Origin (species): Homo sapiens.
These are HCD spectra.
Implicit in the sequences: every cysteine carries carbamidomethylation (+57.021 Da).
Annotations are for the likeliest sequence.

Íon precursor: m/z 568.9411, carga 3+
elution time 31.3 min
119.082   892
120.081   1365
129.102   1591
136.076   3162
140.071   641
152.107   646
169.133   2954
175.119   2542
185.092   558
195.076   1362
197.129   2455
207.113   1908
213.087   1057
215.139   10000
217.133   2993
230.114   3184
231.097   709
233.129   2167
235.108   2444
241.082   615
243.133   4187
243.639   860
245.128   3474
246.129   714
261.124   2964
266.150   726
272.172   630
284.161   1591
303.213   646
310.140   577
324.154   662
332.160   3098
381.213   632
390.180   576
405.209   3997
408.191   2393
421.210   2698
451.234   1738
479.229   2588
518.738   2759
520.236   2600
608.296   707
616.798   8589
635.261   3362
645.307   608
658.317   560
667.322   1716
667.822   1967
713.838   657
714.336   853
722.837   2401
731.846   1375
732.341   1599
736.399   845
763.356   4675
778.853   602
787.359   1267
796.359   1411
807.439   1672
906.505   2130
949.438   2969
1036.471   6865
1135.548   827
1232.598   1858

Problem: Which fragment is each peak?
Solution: int. PV-28 = 169.133 | y1 = 175.119 | int. PV = 197.129 | int. ET-18 = 213.087 | a2 = 215.139 | int. ET = 231.097 | b2 = 243.133 | int. PVS-18 = 266.150 | int. PVS = 284.161 | y3 = 405.209 | y8^2 = 518.738 | y4 = 520.236 | y10^2 = 616.798 | y5 = 635.261 | y11-18^2 = 658.317 | y11^2 = 667.322 | y11^2 iso1 = 667.822 | y12-18^2 = 722.837 | y12^2 = 731.846 | y12^2 iso1 = 732.341 | y6 = 763.356 | y13-18^2 = 787.359 | y13^2 = 796.359 | y7 = 949.438 | y8 = 1036.471 | y9 = 1135.548 | y10 = 1232.598

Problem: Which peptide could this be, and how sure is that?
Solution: LEETPVSWKDDTER - confident, 99%

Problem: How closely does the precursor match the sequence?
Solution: The computed m/z is 568.9407; the error is therefore +0.7 ppm.

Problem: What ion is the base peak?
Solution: m/z 215.139 = a2; the first 2 residues (LE), charge 1+, minus CO.

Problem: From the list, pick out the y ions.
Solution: y1, y3, y4, y5, y6, y7, y8, y9, y10, y11, y12 and y13.

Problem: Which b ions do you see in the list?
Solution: b2.